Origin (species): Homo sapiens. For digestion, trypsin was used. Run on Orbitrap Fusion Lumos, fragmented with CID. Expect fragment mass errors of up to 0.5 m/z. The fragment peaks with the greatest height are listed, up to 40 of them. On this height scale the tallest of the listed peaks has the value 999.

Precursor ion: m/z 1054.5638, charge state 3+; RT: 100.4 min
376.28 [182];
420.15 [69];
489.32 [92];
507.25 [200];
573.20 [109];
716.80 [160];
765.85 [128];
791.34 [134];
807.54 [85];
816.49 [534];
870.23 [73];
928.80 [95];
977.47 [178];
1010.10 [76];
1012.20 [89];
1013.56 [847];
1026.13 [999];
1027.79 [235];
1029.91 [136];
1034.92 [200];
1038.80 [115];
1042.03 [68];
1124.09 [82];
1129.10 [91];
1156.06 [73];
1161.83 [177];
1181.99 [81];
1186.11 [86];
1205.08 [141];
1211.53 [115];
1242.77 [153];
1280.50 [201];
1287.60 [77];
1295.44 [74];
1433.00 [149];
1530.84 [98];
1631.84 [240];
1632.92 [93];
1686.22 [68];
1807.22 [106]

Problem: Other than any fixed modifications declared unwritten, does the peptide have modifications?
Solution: Yes - a TMT 6/10/11-plex tag on the N-terminus, a TMT 6/10/11-plex tag on K4, phosphorylation on T5 and a TMT 6/10/11-plex tag on K22.

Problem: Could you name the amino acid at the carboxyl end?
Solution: Lysine, written K.

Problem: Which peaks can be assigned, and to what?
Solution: 376.28 y1 | 791.34 y5 | 1211.53 y9 | 1631.84 y13 | 816.49 y13++ | 928.80 y15++ | 977.47 y16++ | 1026.13 y17++ | 1295.44 y19++ | 573.20 b3 | 1530.84 b9 | 1186.11 b17++ | 807.54 y13-H2O++ | 1013.56 b5-H3PO4 | 507.25 b5-H3PO4++ | 1287.60 b7-H2O | 716.80 b9-H3PO4++ | 870.23 b12-H3PO4++ | 1280.50 b20-H3PO4++ | 765.85 b9++ or b10-H3PO4++ | 1632.92 y13 isotope

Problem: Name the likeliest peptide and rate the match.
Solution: (tmt)-EVDK(tmt)T(ph)PPPQPPLISSMDSISQK(tmt)
P(correct): 0.99

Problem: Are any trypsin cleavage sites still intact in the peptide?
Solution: Missed cleavages: 1; C-terminal to K4.

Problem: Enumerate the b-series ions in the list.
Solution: b3, b9 and b17.

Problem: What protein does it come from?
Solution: Ankyrin repeat and SAM domain-containing protein 1A (ANKS1A, Q92625), residues 314 to 335.